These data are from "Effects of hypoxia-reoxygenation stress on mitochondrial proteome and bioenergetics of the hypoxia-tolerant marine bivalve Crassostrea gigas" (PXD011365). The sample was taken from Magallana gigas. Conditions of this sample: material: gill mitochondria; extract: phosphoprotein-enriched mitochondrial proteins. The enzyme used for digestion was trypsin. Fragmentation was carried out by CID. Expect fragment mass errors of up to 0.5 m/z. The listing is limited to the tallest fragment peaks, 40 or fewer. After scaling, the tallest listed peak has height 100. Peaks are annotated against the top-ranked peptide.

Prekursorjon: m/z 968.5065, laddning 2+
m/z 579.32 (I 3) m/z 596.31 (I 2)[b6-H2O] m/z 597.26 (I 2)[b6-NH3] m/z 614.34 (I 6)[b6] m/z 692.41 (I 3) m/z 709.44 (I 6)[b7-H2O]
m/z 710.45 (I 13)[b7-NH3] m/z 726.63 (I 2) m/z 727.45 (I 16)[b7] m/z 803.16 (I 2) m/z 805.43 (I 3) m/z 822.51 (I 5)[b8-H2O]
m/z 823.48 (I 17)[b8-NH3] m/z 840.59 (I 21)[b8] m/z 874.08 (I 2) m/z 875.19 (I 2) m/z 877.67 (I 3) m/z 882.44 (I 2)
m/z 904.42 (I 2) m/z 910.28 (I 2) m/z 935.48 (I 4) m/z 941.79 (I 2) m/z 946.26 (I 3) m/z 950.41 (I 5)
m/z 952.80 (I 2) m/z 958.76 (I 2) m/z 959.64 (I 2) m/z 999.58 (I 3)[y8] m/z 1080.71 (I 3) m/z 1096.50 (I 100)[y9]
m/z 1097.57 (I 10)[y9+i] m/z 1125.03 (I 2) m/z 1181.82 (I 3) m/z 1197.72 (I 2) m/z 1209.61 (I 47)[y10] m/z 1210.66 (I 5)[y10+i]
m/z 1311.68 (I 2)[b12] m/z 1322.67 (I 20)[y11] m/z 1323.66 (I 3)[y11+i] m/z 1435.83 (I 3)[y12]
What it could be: {"NLADSLIIPFQVEDYAK": 0.90}
Calculated mass: 1934.9989 Da; Mass error: -0.3 ppm; Intensity explained: 83%; Bonds covered: 6 of 16; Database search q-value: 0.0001; Observed mass: 1934.998 Da